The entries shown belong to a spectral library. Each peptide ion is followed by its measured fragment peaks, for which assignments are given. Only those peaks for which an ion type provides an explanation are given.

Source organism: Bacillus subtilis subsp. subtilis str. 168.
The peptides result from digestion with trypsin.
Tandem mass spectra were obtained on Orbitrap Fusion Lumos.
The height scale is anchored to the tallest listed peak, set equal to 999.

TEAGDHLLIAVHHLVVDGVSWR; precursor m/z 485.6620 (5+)
175.119=32 y(1)
203.102=183 a(2)
224.619=131 y(3)^2
231.097=164 b(2)
272.124=61 internal VDG
274.118=22 internal SW
274.153=21 y(4)^2
361.198=137 y(2)
448.230=999 y(3)
503.272=140 b(14)^3
536.296=46 b(15)^3
547.299=29 y(4)
567.658=100 y(15)^3
569.318=75 b(16)^3
604.321=43 y(5)
607.660=96 b(17)^3
620.327=23 b(12)-H2O^2
626.667=555 b(18)^3
697.862=41 b(13)^2
719.347=75 y(6)
754.405=101 b(14)^2
754.905=116 b(14)^2 iso1
803.939=133 b(15)^2
939.497=91 b(18)^2
950.493=31 b(9)
Reliability: very strong

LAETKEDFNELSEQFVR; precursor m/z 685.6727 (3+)
120.081=78 imm. F
157.133=248 a(2)
175.119=182 y(1)
185.128=191 b(2)
274.187=63 y(2)
383.198=60 y(6)^2
421.256=188 y(3)
439.740=62 y(7)^2
524.750=99 b(9)^2
549.315=112 y(4)
589.273=324 b(10)^2
637.302=75 b(11)-NH3^2
645.815=130 b(11)^2
678.357=264 y(5)
680.003=69 prec-NH3^3
765.389=999 y(6)
787.384=122 b(7)
878.472=267 y(7)
926.940=77 y(15)-H2O^2
934.449=74 b(8)
935.943=158 y(15)^2
1007.514=91 y(8)
1177.537=231 b(10)
Reliability: very strong